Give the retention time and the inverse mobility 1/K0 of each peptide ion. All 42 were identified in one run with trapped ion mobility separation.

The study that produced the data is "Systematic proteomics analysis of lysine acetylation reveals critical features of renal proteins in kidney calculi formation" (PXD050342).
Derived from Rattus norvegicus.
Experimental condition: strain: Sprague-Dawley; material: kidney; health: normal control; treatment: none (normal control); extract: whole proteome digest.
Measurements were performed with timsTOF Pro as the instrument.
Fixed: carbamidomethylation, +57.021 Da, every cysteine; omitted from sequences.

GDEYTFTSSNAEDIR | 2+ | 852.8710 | 36.5 min | 1.094
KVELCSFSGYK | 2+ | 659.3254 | 31.4 min | 0.972
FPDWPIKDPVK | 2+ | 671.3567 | 57.7 min | 0.998
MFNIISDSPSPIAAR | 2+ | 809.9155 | 67.4 min | 1.060
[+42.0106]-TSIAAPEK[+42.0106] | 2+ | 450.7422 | 23.9 min | 0.833
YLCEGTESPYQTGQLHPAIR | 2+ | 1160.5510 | 40.1 min | 1.273
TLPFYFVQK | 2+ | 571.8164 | 66.4 min | 0.903
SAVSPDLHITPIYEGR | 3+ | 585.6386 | 51.9 min | 0.847
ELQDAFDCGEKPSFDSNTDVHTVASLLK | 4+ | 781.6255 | 68.5 min | 1.034
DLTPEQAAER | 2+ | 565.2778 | 16.9 min | 0.888
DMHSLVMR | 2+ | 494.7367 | 26.2 min | 0.867
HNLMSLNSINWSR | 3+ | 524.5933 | 54.2 min | 0.867
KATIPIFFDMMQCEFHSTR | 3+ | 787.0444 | 78.7 min | 1.043
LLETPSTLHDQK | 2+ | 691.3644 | 21.2 min | 1.034
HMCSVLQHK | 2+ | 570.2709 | 8.1 min | 0.927
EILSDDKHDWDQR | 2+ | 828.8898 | 21.0 min | 1.072
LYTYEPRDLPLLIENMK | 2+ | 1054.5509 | 78.0 min | 1.275
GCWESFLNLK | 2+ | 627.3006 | 72.5 min | 0.950
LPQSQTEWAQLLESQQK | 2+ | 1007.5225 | 67.2 min | 1.205
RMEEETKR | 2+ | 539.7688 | 4.8 min | 0.868
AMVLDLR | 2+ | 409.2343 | 43.9 min | 0.818
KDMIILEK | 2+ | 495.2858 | 26.6 min | 0.869
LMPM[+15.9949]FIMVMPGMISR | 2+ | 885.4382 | 82.3 min | 1.118
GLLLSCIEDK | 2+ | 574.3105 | 53.3 min | 0.948
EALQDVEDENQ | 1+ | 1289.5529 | 23.1 min | 1.306
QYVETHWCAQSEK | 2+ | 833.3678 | 20.2 min | 1.074
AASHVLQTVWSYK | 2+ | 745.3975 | 45.0 min | 1.040
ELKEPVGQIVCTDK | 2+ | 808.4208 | 31.1 min | 1.060
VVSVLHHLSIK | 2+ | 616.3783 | 31.2 min | 0.961
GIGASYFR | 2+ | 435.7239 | 31.8 min | 0.806
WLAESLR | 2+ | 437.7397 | 35.8 min | 0.829
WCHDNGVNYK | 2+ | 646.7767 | 11.2 min | 0.951
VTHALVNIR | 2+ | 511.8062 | 20.3 min | 0.908
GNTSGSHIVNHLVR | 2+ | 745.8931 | 13.1 min | 1.049
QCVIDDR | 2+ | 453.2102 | 11.4 min | 0.821
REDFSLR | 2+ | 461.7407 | 17.6 min | 0.852
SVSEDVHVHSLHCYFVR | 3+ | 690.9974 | 33.8 min | 0.983
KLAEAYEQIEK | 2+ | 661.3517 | 20.5 min | 1.003
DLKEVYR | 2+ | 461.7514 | 20.0 min | 0.823
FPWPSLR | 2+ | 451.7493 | 64.7 min | 0.813
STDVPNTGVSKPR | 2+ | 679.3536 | 10.0 min | 0.996
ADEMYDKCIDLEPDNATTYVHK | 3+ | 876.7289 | 44.5 min | 1.054